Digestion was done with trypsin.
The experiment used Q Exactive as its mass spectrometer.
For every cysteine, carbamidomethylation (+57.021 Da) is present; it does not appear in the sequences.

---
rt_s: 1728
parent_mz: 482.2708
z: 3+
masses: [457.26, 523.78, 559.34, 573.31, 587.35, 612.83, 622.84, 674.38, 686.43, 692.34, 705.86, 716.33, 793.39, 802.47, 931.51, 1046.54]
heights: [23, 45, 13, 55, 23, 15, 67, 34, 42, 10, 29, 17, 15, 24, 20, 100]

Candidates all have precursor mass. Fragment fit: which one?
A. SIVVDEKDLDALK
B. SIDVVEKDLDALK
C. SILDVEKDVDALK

Answer: A

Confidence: very high, 99%
Assigned peaks:
y8-H2O(2+): 457.26
y9(2+): 523.78
y5: 559.34
y10(2+): 573.31
y11(2+): 622.84
y6: 674.38
y7: 802.47
y8: 931.51
y9: 1046.54